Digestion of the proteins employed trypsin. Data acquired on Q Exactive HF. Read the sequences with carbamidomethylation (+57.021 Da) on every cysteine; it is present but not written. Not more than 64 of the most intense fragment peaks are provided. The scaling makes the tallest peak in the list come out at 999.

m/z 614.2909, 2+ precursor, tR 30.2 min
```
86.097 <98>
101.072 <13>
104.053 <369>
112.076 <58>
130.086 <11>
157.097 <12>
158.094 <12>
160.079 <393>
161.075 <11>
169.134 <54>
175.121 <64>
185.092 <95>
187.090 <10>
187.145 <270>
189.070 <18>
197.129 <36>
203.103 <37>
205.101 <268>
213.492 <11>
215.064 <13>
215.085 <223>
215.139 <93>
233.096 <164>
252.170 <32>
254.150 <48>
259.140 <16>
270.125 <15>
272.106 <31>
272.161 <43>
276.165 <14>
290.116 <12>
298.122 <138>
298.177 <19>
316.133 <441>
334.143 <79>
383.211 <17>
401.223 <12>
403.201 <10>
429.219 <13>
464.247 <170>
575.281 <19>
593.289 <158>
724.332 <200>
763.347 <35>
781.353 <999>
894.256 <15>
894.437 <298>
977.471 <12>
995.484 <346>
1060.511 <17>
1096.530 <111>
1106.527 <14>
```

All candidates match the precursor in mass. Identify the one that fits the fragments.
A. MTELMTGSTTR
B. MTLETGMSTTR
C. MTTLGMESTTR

Answer C: MTTLGMESTTR.

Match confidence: 0.99
Fragment ions:
175.121 → y1
276.165 → y2
464.247 → y4
593.289 → y5
724.332 → y6
781.353 → y7
894.437 → y8
995.484 → y9
1096.530 → y10
233.096 → b2
334.143 → b3
158.094 → y1-NH3
259.140 → y2-NH3
575.281 → y5-H2O
763.347 → y7-H2O
977.471 → y9-H2O
215.085 → b2-H2O
316.133 → b3-H2O
429.219 → b4-H2O
205.101 → a2
161.075 → internal GM-CO
185.092 → internal TT-H2O
187.145 → internal TL-CO
189.070 → internal GM
197.129 → internal TL-H2O
203.103 → internal TT
215.139 → internal TL
254.150 → internal TLG-H2O
272.161 → internal TLG
403.201 → internal TLGM
86.097 → L/I immonium
104.053 → M immonium